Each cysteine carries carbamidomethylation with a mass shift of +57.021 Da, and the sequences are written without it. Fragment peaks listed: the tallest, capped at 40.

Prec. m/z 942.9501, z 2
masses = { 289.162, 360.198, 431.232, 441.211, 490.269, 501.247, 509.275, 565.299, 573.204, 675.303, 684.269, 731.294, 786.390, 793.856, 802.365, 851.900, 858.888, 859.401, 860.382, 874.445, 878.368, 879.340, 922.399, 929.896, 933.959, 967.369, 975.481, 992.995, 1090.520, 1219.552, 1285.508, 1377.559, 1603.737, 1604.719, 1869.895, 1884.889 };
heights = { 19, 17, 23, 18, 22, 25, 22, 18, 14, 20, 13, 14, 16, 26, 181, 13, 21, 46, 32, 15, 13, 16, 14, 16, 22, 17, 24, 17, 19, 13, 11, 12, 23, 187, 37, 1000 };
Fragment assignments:
- y2 +NR, 289.162
- y3 +A, 360.198
- y4 +A, 431.232
- y6 +ED, 675.303
- y8 +AK, 874.445
- y9 +T, 975.481
- y10 +D, 1090.520
- y11 +E, 1219.552
- y15, 1603.737
- y15++, 802.365
- b6, 565.299
- y15-NH3++, 793.856
- b5-H2O, 490.269
- p-H2O++, 933.959
- p, 1884.889
ID: PALPEGTEDTAKEDAANR
Posterior probability: 99%
Elemental formula: C77H125N23O32 | Monoisotopic mass: 1883.8861 Da | Precursor mass error: -0.2 ppm | Bond coverage: 10 of 17 | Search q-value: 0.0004 | Protein: Gelsolin (Gsn, P13020) | Measured neutral mass: 1883.886 Da | Order not shown by the fragments: P1-L3, P4-G6, A11-K12, E13-D14, N17-R18

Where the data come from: The sample derives from Mus musculus. Recorded for this sample: material: sperm from caudal epididymis; time: 8 weeks old; multiplexed genotypes: Tmem232 knockout and wild type. Protein digestion was performed with trypsin. Instrument of acquisition: timsTOF Pro. Fragment m/z values are singly charged equivalents where a charge could be assigned, and as recorded otherwise.